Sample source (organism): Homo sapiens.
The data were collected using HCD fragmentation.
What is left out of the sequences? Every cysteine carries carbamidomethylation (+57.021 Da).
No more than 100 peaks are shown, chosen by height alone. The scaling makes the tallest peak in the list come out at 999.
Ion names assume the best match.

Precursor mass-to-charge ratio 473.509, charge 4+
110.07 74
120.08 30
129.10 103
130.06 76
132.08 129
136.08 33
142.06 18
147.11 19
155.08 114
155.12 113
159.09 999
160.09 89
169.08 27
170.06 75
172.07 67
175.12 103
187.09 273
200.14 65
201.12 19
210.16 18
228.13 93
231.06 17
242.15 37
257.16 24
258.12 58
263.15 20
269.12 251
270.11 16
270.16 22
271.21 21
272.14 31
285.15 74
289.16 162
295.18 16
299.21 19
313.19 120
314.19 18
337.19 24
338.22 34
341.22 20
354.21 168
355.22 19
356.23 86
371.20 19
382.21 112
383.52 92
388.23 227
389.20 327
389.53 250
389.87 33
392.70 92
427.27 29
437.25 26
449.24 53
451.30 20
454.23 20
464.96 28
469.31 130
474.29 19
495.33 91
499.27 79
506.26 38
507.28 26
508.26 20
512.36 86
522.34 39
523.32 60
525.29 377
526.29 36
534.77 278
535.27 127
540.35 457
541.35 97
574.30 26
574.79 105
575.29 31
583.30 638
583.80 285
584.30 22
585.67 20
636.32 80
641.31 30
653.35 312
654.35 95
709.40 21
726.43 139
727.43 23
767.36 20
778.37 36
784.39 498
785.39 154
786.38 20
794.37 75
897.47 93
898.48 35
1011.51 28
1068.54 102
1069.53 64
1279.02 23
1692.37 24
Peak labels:
- 175.12: y1 +R
- 289.16: y2 +N
- 388.23: y3 +V
- 525.29: y4 +H
- 263.15: y4++
- 653.35: y5 +Q
- 784.39: y6 +M
- 392.70: y6++
- 897.47: y7 +I
- 449.24: y7++
- 1011.51: y8 +N
- 506.26: y8++
- 1068.54: y9 +G
- 534.77: y9++
- 583.30: y10++ +P
- 389.20: y10+++
- 356.23: b3 +KVQ
- 469.31: b4 +L
- 540.35: b5 +A
- 726.43: b6 +W
- 272.14: y2-NH3
- 371.20: y3-NH3
- 507.28: y4-H2O
- 508.26: y4-NH3
- 636.32: y5-NH3
- 767.36: y6-NH3
- 574.79: y10-NH3++
- 210.16: b2-H2O
- 338.22: b3-H2O
- 451.30: b4-H2O
- 522.34: b5-H2O
- 523.32: b5-NH3
- 709.40: b6-NH3
- 512.36: a5
- 155.08: PG internal
- 172.07: GN internal
- 200.14: VQ-CO internal
- 228.13: VQ internal
- 242.15: QL internal
- 258.12: AW internal
- 269.12: PGN internal
- 285.15: GNI internal
- 313.19: QLA internal
- 341.22: VQL internal
- 382.21: PGNI internal
- 499.27: QLAW internal
- 641.31: PGNIMQ internal
- 110.07: imm. H
- 159.09: imm. W
- 160.09: imm. W isotope
- 314.19: QLA internal isotope
- 389.53: y10+++ isotope
- 389.87: y10+++ 2nd isotope
- 535.27: y9++ isotope
- 541.35: b5 isotope
- 575.29: y10-NH3++ isotope
- 583.80: y10++ isotope
- 584.30: y10++ 2nd isotope
- 654.35: y5 isotope
- 727.43: b6 isotope
- 785.39: y6 isotope
- 898.48: y7 isotope
- 1069.53: y9 isotope
Candidate: KVQLAWPGNIMQHVNR
Reliability: 99%
Explained intensity: 82%
Cleavages seen: 13 of 15
Protein match: Alpha-N-acetylneuraminate alpha-2,8-sialyltransferase ST8SIA3 (ST8SIA3, O43173)
Protein's organism: Homo sapiens
Neutral mass: 1890.007 Da
Residues whose order the peaks leave open: K1-Q3